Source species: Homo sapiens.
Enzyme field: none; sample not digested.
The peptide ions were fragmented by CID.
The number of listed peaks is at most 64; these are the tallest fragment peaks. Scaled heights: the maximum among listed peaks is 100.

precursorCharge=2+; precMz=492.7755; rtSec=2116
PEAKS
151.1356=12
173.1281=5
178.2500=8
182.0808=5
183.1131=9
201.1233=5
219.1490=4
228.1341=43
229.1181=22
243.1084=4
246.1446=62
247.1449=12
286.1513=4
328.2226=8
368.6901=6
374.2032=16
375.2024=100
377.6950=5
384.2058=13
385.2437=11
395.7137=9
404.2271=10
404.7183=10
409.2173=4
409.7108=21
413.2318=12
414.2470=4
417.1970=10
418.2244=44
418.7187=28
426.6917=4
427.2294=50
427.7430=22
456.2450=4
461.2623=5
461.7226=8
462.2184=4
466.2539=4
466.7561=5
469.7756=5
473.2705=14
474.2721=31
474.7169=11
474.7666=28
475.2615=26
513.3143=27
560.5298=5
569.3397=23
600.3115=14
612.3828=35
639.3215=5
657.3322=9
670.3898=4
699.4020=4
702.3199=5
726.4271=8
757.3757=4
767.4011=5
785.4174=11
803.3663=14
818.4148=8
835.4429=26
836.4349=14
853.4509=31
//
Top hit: ERISNGPVL
Match confidence: secure
Other candidates: -
PTMs: none
Calculated monoisotopic mass: 983.5400 Da
Cleavages seen: 5 of 8
Source protein: AT-rich interactive domain-containing protein 2 (ARID2, Q68CP9)
Position in protein: 1413-1421
Order not fixed by the main ion series: E1-R2, I3-N5
Fragment annotation:
ion	m/z
b2	286.1513
y3	328.2226
b7-H2O++	368.6901
b7++	377.6950
y4	385.2437
b8-H2O++	418.2244
b8-NH3++	418.7187
b8++	427.2294
b5	600.3115
b6-H2O	639.3215
b6	657.3322
y7	699.4020
b8-H2O	835.4429
b8	853.4509